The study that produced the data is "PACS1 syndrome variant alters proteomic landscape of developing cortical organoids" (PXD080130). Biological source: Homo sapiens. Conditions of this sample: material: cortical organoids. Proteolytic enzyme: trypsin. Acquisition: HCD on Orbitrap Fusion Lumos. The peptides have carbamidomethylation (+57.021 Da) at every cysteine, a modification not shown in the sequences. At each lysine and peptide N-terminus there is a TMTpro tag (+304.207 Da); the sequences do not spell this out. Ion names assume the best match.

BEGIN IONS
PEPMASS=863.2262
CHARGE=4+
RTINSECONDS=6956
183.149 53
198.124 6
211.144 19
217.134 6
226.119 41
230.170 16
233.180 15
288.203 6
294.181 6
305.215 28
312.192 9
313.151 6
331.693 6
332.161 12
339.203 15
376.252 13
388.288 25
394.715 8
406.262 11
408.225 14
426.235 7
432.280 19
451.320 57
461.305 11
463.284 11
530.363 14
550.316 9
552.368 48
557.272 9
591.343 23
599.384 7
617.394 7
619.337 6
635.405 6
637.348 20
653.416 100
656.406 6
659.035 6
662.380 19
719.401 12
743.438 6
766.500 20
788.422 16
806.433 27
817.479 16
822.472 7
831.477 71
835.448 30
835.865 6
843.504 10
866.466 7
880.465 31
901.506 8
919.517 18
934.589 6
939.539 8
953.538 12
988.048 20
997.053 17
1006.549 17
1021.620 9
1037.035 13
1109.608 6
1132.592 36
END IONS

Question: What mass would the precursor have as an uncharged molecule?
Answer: A neutral mass of 3448.876 Da follows from (m/z − 1.00728) × 4.

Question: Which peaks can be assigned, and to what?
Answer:
- y1 +K, 451.320
- y2 +T, 552.368
- y3 +T, 653.416
- y4 +I, 766.500
- y5++ +P, 432.280
- y6 +A, 934.589
- y7 +S, 1021.620
- b1 +T, 406.262
- b2 +G, 463.284
- b3 +Q, 591.343
- b4 +A, 662.380
- b5 +G, 719.401
- b6 +S, 806.433
- b7 +L, 919.517
- b8 +S, 1006.549
- b12++, 880.465
- y3-H2O, 635.405
- b6-H2O, 788.422
- b7-H2O, 901.506
- b10-H3PO4, 1132.592
- b12-H3PO4++, 831.477
- b14-H3PO4++, 953.538
- b15-H3PO4++, 997.053
- b15-H2O++, 1037.035
- b17-H3PO4++, 1109.608
- internal PI-CO, 183.149
- internal PQ-CO, 198.124
- internal PI, 211.144
- internal PQ, 226.119
- internal PIT-H2O, 294.181
- internal PIT, 312.192
- internal SPQ, 313.151
- internal PFS, 332.161
- internal PQL, 339.203
- internal SPQL, 426.235
- internal PK, 530.363
- internal PFSPQ, 557.272
- tag ion, 305.215

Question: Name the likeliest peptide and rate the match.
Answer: TGQAGSLSGS(ph)PKPFSPQLSAPITTK
Probability correct: 98%

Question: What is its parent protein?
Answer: MYND-type zinc finger-containing chromatin reader ZMYND8 (ZMYND8, Q9ULU4), residues 481 to 505.